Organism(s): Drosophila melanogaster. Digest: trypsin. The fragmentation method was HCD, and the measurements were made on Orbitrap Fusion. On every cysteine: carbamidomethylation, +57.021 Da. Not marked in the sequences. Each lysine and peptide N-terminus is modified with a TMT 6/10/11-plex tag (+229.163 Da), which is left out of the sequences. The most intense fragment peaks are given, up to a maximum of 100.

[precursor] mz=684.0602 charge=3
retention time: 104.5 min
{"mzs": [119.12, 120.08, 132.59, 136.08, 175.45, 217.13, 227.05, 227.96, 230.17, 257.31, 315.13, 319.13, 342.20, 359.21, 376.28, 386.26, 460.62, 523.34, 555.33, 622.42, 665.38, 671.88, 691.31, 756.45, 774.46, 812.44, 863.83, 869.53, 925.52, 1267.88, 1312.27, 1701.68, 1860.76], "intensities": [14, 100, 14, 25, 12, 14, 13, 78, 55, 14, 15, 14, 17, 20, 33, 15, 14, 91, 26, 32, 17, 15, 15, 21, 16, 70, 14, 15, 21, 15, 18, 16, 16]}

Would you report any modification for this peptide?
None.

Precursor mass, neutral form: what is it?
The calculation (m/z − 1.00728) × 3 returns 2049.159 Da.

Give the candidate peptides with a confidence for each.
1) EPVQELFDQLVFK (confidence 0.99)

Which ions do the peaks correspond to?
120.08	F immonium
230.17	tag ion
359.21	b1
376.28	y1
523.34	y2
555.33	b3
622.42	y3
665.38	b4-H2O
812.44	b5
925.52	b6

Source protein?
EG:8D8.1 protein (fs(1)N, O76904), residues 1290 to 1302.